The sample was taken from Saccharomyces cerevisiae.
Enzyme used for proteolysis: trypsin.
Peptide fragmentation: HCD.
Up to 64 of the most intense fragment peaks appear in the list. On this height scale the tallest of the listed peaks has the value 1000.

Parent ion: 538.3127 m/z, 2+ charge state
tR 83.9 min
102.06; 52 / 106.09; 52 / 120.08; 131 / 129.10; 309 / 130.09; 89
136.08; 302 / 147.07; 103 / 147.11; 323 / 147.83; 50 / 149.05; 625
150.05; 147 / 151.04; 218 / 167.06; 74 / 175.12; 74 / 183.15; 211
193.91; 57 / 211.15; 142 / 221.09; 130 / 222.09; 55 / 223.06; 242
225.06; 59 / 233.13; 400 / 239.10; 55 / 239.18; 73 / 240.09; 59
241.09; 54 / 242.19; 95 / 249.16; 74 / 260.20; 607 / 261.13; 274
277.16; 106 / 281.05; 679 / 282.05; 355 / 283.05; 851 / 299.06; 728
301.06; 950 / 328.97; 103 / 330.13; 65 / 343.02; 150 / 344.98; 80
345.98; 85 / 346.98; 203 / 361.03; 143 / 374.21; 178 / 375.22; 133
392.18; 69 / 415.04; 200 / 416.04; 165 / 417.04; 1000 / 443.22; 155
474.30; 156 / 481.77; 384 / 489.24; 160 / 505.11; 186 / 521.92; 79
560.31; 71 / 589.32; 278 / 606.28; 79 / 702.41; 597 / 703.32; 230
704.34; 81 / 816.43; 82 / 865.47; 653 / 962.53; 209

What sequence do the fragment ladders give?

The neutral mass of the precursor (m/z 538.3127, 2+) is 1074.611 Da.

From a start of water plus a proton (19.018), the y ions read from the C-terminal end:
y1 147.11: +128.09 = K
y2 260.20: +113.09 = L/I
y3 375.22: +115.02 = D
y4 474.30: +99.08 = V
y5 589.32: +115.02 = D
y6 702.41: +113.09 = L/I
y7 865.47: +163.06 = Y
y8 962.53: +97.06 = P
The whole peptide (MH+) lies 113.09 above the last y ion, matching L/I

b fragments, read from the N-terminus, starting with one proton (1.007):
b2 211.15: +210.14 = a gap consistent with L/I + P
b3 374.21: +163.06 = Y
b ion 816.43: +442.22 = a gap that this step does not resolve
Subtracting water and the last b ion from MH+: 241.18 = a gap consistent with K + L/I

The assignment is LPYLDVDLK, and calculation gives its mass as 1074.596 Da. The mass differences alone cannot distinguish L from I.

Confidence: highly likely
Explained peaks: {"129.10": "y1-H2O", "130.09": "y1-NH3", "136.08": "Imm-Y", "147.11": "y1", "183.15": "a2", "211.15": "b2", "242.19": "y2-H2O", "260.20": "y2", "330.13": "int DVD", "374.21": "b3", "375.22": "y3", "392.18": "int YLD", "443.22": "int LDVD", "474.30": "y4", "481.77": "y8^2", "489.24": "int PYLD", "589.32": "y5", "702.41": "y6", "816.43": "b7", "865.47": "y7", "962.53": "y8"}